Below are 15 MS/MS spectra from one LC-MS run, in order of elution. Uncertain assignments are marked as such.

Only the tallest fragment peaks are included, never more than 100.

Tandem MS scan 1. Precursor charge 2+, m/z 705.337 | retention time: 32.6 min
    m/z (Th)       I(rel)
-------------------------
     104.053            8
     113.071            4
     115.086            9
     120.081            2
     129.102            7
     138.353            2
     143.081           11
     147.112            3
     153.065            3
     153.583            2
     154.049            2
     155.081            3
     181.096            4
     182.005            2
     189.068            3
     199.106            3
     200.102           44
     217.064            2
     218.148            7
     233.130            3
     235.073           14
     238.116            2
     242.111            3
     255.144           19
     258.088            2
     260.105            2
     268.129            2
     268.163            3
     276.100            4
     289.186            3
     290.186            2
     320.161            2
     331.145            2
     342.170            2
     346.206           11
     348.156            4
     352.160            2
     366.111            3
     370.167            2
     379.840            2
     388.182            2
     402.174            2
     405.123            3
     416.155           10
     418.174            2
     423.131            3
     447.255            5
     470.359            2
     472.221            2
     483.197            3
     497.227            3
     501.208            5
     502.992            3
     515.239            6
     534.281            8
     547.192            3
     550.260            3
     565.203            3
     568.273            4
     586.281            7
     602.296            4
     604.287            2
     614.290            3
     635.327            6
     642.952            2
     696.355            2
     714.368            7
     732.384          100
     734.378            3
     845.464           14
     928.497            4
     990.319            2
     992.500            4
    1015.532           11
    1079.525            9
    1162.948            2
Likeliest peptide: AAGMSM[Oxidation]IPTSTGAAK, probability 99%
Assignments: y1 +K = 147.11, y2 +A = 218.15, y3 +A = 289.19, y4 +G = 346.21, y5 +T = 447.26, y6 +S = 534.28, y7 +T = 635.33, y8 +P = 732.38, y9 +I = 845.46, y10 +M[Oxidation] = 992.50, y11 +S = 1079.53, b2 +AA = 143.08, b3 +G = 200.10, b4 +M = 331.15, b5 +S = 418.17, b6 +M[Oxidation] = 565.20, y1-H2O = 129.10, y8-H2O = 714.37, y10-CH4SO = 928.50, y11-CH4SO = 1015.53, b6-CH4SO = 501.21, b6-H2O = 547.19, b7-CH4SO = 614.29, a2 = 115.09, PT-H2O internal = 181.10, GM internal = 189.07, PT internal = 199.11, SM[Oxidation]-H2O internal = 217.06, SM[Oxidation] internal = 235.07, GMS-H2O internal = 258.09, AGM internal = 260.11, GMS internal = 276.10, SM[Oxidation]I internal = 348.16, MSM[Oxidation] internal = 366.11, GMSM[Oxidation] internal = 423.13, PTSTGA internal = 515.24, immonium M = 104.05

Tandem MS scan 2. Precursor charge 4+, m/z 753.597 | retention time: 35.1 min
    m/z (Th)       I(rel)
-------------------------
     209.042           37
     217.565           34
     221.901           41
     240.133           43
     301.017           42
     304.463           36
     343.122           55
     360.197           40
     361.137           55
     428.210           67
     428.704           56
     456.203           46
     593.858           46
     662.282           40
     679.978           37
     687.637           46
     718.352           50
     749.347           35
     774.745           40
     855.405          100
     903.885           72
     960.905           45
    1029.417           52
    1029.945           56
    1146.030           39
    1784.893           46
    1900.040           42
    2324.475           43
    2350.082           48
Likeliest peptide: DSGTIKPAAIHNGEGTC[Carbamidomethyl]HYFHQTENAR, probability 90%
Assignments: y3 +NAR = 360.20, y6 +QTE = 718.35, y7 +H = 855.41, y7^2 = 428.21, y15^2 = 903.89, y16^2 +N = 960.91, y17^2 +H = 1029.42, b4 = 361.14, b4-H2O = 343.12, b5-H2O = 456.20, precursor-NH3^4 = 749.35, PAA internal = 240.13

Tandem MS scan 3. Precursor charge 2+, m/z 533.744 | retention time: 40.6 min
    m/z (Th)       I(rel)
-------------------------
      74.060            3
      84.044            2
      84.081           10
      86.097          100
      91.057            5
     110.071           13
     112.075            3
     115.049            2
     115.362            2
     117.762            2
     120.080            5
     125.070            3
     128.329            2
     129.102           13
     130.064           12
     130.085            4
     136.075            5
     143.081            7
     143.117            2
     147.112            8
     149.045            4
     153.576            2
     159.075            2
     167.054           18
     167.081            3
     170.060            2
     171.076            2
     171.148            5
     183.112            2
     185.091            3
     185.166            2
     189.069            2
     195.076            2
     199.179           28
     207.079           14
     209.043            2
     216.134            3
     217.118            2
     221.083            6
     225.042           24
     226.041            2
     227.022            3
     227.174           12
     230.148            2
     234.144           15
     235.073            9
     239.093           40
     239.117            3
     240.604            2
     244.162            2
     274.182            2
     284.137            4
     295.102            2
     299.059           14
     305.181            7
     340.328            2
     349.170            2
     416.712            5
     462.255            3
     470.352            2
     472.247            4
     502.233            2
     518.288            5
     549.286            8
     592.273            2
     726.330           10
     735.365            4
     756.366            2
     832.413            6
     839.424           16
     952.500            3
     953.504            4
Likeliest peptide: M[Oxidation]SPWSLDSK, probability 99%
Assignments: y1 +K = 147.11, y2 +S = 234.14, y3 +D = 349.17, y4 +L = 462.26, y5 +S = 549.29, y6 +W = 735.37, y7 +P = 832.41, y7^2 = 416.71, b2 +M[Oxidation]S = 235.07, y1-H2O = 129.10, y1-NH3 = 130.09, y2-H2O = 216.13, y2-NH3 = 217.12, b2-CH4SO = 171.08, a2 = 207.08, immonium K-NH3 = 84.08, immonium L/I = 86.10

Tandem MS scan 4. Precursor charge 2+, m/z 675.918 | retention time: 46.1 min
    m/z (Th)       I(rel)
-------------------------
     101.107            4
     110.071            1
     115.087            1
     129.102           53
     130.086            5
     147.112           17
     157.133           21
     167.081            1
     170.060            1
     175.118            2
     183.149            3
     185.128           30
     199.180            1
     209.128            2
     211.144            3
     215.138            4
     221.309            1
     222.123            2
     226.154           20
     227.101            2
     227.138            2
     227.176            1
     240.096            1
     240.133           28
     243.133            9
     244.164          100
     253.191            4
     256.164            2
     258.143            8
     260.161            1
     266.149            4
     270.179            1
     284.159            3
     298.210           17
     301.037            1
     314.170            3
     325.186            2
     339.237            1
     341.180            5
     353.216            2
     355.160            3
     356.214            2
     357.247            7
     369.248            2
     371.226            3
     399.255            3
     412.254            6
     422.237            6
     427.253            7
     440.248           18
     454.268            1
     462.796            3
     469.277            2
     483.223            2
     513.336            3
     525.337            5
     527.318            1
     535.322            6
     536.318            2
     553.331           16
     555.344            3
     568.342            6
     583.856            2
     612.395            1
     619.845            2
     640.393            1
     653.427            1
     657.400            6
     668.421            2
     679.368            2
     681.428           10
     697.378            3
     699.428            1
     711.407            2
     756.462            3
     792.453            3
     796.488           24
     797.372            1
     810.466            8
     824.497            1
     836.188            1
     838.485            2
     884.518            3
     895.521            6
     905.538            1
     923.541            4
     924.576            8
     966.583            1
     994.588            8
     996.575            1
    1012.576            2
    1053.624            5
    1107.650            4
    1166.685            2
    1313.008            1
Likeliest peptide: ALIEKPSVGVIPK, probability 99%
Assignments: y1 +K = 147.11, y2 +P = 244.16, y3 +I = 357.25, y5 +GV = 513.34, y8 +PSV = 796.49, y9 +K = 924.58, y9^2 = 462.80, y10 +E = 1053.62, y10^2 = 527.32, y11^2 +I = 583.86, y12^2 +L = 640.39, b2 +AL = 185.13, b3 +I = 298.21, b4 +E = 427.25, b5 +K = 555.34, b9 = 895.52, b10 +V = 994.59, y1-H2O = 129.10, y1-NH3 = 130.09, y2-H2O = 226.15, y2-NH3 = 227.14, y3-H2O = 339.24, y7-H2O = 681.43, a2 = 157.13, a4 = 399.26, IP-CO internal = 183.15, LI-CO internal = 199.18, IP internal = 211.14, IE-CO internal = 215.14, LI internal = 227.18, EK-H2O internal = 240.13, IE internal = 243.13, VGV internal = 256.16, EK internal = 258.14, PSV-H2O internal = 266.15, GVI internal = 270.18, PSV internal = 284.16, PSVG internal = 341.18, IEK-H2O internal = 353.22, LIE internal = 356.21, VGVI internal = 369.25, IEK internal = 371.23, KPSV internal = 412.25, PSVGV internal = 440.25, PSVGVI internal = 553.33, immonium K = 101.11

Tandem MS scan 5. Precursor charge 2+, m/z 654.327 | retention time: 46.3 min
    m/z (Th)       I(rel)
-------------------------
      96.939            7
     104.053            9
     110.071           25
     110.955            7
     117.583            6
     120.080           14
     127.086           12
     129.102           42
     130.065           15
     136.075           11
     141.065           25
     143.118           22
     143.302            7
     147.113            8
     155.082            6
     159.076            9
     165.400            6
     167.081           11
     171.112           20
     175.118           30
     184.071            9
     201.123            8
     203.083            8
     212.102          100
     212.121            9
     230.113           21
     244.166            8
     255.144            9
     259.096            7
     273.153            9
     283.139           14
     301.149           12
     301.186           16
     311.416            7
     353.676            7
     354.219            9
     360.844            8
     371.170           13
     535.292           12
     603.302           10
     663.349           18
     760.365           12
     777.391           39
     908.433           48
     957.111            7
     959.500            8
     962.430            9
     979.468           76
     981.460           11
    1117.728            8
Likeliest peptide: GTAVAMNQFNVR, probability 99%
Assignments: y1 +R = 175.12, y4 +FNV = 535.29, y5 +Q = 663.35, y6 +N = 777.39, y7 +M = 908.43, y8 +A = 979.47, b2 +GT = 159.08, b3 +A = 230.11, y6-NH3 = 760.37, y8-NH3 = 962.43, b2-H2O = 141.07, b3-H2O = 212.10, AV-CO internal = 143.12, AV internal = 171.11, AM internal = 203.08, immonium M = 104.05, immonium F = 120.08

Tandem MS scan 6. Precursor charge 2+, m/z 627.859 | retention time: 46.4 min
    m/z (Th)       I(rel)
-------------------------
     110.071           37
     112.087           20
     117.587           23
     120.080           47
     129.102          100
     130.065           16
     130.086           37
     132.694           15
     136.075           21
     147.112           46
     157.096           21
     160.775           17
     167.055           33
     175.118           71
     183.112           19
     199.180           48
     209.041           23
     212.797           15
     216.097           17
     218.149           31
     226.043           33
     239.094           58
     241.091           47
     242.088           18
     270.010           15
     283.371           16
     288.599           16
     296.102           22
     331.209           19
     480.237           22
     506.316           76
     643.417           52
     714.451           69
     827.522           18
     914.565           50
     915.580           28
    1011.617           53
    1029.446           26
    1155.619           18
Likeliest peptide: GDAPSLAQVLKR, probability 90%
Assignments: y1 +R = 175.12, y5 = 643.42, y6 +A = 714.45, y8 +SL = 914.57, y9 +P = 1011.62, y9^2 = 506.32, a3 = 216.10, immonium R-NH3 = 112.09

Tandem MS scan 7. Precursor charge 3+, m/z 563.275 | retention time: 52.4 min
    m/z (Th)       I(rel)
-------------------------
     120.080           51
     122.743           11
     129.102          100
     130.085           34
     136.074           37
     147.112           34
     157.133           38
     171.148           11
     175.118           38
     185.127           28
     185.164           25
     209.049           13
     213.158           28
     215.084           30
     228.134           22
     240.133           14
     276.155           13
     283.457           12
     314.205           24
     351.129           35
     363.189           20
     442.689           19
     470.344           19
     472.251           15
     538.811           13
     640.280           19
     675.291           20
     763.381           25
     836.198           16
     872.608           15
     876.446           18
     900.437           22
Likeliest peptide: MKDYHINIFYSEK, probability 90%
Assignments: y1 +K = 147.11, y2 +E = 276.16, y3 +S = 363.19, y7 = 900.44, b5 = 675.29, y1-H2O = 129.10, y1-NH3 = 130.09, immonium F = 120.08, immonium Y = 136.07

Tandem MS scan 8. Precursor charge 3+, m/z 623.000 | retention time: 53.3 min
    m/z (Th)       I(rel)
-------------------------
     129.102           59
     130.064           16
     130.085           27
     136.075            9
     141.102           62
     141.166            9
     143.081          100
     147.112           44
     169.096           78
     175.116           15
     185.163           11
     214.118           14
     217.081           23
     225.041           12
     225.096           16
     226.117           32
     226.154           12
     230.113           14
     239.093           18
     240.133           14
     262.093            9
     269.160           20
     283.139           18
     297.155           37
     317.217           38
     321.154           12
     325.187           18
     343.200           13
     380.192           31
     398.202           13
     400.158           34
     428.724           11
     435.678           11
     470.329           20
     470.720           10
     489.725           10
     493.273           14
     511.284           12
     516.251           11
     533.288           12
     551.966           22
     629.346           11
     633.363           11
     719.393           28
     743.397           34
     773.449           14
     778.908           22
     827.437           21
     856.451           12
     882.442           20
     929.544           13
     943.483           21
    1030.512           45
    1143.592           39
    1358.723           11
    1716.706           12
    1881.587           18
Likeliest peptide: AAAPAGATILSSHSVTDGLK, probability 99%
Assignments: y1 +K = 147.11, y3 +GL = 317.22, y5 +TD = 533.29, y7 +SV = 719.39, y8 +H = 856.45, y8^2 = 428.72, y9 +S = 943.48, y10 +S = 1030.51, y11 +L = 1143.59, y15^2 = 743.40, y16^2 +A = 778.91, y17^2 +P = 827.44, y17^3 = 551.97, b2 +AA = 143.08, b3 +A = 214.12, y1-H2O = 129.10, y1-NH3 = 130.09, PAG internal = 226.12, GAT internal = 230.11, AAP internal = 240.13, APAG internal = 297.16, PAGAT internal = 398.20, PAGATI internal = 511.28

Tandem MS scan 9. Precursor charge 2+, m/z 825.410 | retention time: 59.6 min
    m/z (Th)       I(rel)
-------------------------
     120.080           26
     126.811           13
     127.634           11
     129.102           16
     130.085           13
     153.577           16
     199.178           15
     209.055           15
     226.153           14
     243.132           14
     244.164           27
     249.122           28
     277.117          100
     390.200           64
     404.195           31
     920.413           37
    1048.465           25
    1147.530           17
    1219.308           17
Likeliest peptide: FELLVQGSTEAAC[Carbamidomethyl]PK, probability 99%
Assignments: y2 +PK = 244.16, y3 +C[Carbamidomethyl] = 404.20, y9 = 920.41, y10 +Q = 1048.47, y11 +V = 1147.53, b2 +FE = 277.12, b3 +L = 390.20, y1-H2O = 129.10, y1-NH3 = 130.09, y2-H2O = 226.15, a2 = 249.12, EL internal = 243.13, immonium F = 120.08

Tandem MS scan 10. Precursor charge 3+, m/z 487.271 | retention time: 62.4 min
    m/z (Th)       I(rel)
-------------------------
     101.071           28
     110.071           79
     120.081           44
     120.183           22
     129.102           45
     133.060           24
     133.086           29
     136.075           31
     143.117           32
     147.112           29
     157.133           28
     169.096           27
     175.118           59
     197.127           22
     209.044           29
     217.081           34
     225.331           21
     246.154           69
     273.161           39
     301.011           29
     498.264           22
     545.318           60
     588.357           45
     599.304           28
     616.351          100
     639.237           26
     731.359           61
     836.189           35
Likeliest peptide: RLFQALDQLEAR, probability 90%
Assignments: y1 +R = 175.12, y2 +A = 246.15, y6 = 731.36, b4 = 545.32, b4^2 = 273.16, b5 +A = 616.35, y5-NH3 = 599.30, a5 = 588.36, immonium Q = 101.07, immonium F = 120.08

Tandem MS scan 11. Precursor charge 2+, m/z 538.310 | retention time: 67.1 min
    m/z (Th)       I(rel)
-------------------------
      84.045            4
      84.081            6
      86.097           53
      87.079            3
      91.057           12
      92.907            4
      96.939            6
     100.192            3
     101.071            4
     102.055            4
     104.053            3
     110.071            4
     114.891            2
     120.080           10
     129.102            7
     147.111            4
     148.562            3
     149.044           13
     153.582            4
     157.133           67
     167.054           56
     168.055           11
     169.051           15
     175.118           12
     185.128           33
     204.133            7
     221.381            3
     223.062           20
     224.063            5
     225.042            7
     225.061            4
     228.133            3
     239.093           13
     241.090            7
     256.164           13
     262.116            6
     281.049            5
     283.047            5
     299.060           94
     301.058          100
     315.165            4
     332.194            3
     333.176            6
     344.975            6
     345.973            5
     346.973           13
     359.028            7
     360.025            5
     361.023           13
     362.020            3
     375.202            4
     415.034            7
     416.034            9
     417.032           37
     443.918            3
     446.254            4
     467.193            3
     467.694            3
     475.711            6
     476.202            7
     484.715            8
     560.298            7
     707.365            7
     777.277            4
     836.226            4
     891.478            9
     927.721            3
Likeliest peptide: AIALFNLEGK, probability 99%
Assignments: y1 +K = 147.11, y2 +G = 204.13, y3 +E = 333.18, y4 +L = 446.25, y5 +N = 560.30, y6 +F = 707.37, y8 +AL = 891.48, b2 +AI = 185.13, b3 +A = 256.16, y1-H2O = 129.10, y3-H2O = 315.17, a2 = 157.13, ALF internal = 332.19, LFN internal = 375.20, immonium E-H2O = 84.05, immonium K-NH3 = 84.08, immonium L/I = 86.10, immonium E = 102.06, immonium F = 120.08

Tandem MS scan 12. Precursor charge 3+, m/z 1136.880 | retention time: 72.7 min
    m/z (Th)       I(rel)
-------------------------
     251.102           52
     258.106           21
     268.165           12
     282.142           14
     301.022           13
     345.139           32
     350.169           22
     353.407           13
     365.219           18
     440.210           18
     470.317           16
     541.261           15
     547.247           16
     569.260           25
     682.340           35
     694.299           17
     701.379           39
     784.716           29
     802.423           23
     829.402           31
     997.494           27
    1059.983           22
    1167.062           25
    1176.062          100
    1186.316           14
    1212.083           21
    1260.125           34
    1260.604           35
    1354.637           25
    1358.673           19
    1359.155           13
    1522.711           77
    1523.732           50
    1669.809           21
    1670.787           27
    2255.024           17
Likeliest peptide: SYVSQEPVPAPPSSAEIFPAPASHC[Carbamidomethyl]TPELQSK, probability 90%
Assignments: y6 = 701.38, y7 +T = 802.42, y12 = 1354.64, y14 +PA = 1522.71, y15 +F = 1669.81, y22^2 = 1176.06, y24^2 +PA = 1260.13, b2 +SY = 251.10, b3 +V = 350.17, b6 +SQE = 694.30, y9-H2O^2 = 541.26, y22-H2O^2 = 1167.06, b5-H2O = 547.25, QE internal = 258.11, VPA internal = 268.17, PPS internal = 282.14, SQE internal = 345.14, PVPA internal = 365.22, PPSSA internal = 440.21

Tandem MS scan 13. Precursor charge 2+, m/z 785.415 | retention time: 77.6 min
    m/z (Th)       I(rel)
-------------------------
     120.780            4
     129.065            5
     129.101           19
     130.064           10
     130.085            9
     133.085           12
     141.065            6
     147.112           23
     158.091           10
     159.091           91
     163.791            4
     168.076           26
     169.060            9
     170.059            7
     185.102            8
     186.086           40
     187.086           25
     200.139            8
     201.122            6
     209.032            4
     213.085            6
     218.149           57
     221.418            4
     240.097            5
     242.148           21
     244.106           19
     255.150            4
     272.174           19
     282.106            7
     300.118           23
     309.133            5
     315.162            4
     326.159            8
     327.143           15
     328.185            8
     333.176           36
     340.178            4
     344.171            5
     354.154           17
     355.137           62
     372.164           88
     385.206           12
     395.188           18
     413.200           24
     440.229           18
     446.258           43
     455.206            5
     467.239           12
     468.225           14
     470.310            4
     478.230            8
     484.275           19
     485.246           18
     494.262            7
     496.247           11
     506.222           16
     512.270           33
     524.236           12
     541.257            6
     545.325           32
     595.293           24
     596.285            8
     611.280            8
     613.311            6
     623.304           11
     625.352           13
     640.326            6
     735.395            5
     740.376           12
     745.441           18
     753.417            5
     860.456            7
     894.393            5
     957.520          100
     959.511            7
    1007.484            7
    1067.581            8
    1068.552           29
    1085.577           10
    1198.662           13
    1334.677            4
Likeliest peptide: QGWLQPDSIVIDAK, probability 99%
Assignments: y1 +K = 147.11, y2 +A = 218.15, y3 +D = 333.18, y4 +I = 446.26, y5 +V = 545.33, y7 +SI = 745.44, y9 +PD = 957.52, y10 +Q = 1085.58, y11 +L = 1198.66, b2 +QG = 186.09, b3 +W = 372.16, b4 +L = 485.25, b5 +Q = 613.31, y1-H2O = 129.10, y1-NH3 = 130.09, y2-H2O = 200.14, y2-NH3 = 201.12, y3-H2O = 315.16, y10-NH3 = 1068.55, b2-H2O = 168.08, b2-NH3 = 169.06, b3-H2O = 354.15, b3-NH3 = 355.14, b4-H2O = 467.24, b4-NH3 = 468.23, b5-H2O = 595.29, b5-NH3 = 596.29, b9-H2O = 1007.48, b12-H2O = 1334.68, a2 = 158.09, a3 = 344.17, PD internal = 213.09, LQ internal = 242.15, GW internal = 244.11, PDS-H2O internal = 282.11, PDS internal = 300.12, VID internal = 328.19, PDSI internal = 413.20, PDSIV internal = 512.27, PDSIVI internal = 625.35, immonium W = 159.09

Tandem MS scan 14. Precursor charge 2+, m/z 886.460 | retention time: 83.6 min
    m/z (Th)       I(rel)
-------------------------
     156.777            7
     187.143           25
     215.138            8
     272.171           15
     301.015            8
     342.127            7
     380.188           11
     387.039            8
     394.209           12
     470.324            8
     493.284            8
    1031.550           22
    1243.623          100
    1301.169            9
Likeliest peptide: TIGGTVPDEVAAFEIPR, probability 90%
Assignments: y2 +PR = 272.17, y9 = 1031.55, y11 +PD = 1243.62, b2 +TI = 215.14, a2 = 187.14, PDE internal = 342.13

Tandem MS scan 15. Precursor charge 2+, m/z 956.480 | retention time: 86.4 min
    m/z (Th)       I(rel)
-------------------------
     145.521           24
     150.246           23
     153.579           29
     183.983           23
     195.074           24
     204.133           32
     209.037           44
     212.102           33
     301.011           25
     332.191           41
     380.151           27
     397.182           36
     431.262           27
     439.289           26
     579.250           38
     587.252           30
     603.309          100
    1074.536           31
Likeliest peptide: EGPNQAQIMNIIGDVQGK, probability 60%
Assignments: y2 +GK = 204.13, y3 +Q = 332.19, y4 +V = 431.26, y6 +GD = 603.31, b4-H2O = 380.15, b6-H2O = 579.25, PN internal = 212.10, GPNQ internal = 397.18

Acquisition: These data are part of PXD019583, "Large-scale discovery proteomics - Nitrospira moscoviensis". Sample species: Nitrospira moscoviensis. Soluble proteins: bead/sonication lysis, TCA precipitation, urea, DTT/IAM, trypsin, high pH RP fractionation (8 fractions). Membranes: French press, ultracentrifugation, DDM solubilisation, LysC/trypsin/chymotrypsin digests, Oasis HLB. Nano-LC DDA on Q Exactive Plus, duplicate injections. Experimental condition: run type: fraction series; strain: M-1; genome: NZ_CP011801.1; material: cells; medium: NOB mineral salts medium with nitrite; setting: membrane bioreactor, steady state; extract: soluble protein fraction, high pH reversed-phase fractionated; fraction: high pH fraction 5. The digestion used trypsin.